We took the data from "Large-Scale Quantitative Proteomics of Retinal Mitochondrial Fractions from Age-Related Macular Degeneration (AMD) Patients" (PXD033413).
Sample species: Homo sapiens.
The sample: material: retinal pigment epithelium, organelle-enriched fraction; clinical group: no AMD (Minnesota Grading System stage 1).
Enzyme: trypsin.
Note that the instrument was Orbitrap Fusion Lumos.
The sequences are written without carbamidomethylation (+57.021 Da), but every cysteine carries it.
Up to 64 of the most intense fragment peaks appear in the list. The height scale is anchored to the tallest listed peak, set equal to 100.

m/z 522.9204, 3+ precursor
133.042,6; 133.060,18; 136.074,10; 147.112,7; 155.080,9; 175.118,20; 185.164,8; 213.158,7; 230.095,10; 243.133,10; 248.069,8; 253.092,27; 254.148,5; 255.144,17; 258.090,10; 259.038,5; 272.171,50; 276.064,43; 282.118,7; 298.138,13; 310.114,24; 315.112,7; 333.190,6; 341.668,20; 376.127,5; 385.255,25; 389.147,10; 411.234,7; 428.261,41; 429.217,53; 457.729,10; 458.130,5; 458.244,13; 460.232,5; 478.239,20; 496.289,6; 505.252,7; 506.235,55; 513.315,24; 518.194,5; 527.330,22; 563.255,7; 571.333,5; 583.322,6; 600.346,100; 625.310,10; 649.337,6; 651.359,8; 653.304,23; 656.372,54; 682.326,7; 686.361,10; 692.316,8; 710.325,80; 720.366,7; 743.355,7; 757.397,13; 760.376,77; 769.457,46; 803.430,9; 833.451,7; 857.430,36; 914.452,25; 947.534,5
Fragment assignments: 600.35 is y5+; 710.33 is b7+; 760.38 is y6+; 506.24 is b5+; 429.22 is y7++; 272.17 is y2+; 857.43 is y7+; 253.09 is b2+; 914.45 is y8+; 385.26 is y3+; 513.32 is y4+; 310.11 is b3+; 653.30 is b6+; 175.12 is y1+; 478.24 is a5+; 255.14 is y2-NH3+; 258.09 is PC internal; 625.31 is a6+; 230.10 is PC-CO internal; 457.73 is y8++; 155.08 is GP internal; 248.07 is CS internal; 692.32 is b7-H2O+; 282.12 is a3+; 743.36 is y6-NH3+; 682.33 is a7+; 315.11 is GPC internal; 583.32 is y5-NH3+; 496.29 is y4-NH3+; 133.04 is imm C(cam); 254.15 is GPV internal; 376.13 is CSQ internal
Assignment: DHGPVFGPCSQLPR
ID confidence: high
Mods: only the fixed ones | Mass error: -1.0 ppm | Intensity explained: 64% | Bond coverage: 11 of 13 | Source protein: Retinaldehyde-binding protein 1 (RLBP1, P12271) | Observed mass: 1565.739 Da | Order not fixed by the main ion series: D1-H2, P4-V5
Probably mixed in: DCIEVPGVR, charge 2, m/z 522.76; its peaks: 276.06 is b2+; 389.15 is b3+; 428.26 is y4+; 518.19 is b4+; 527.33 is y5+; 656.37 is y6+; 769.46 is y7+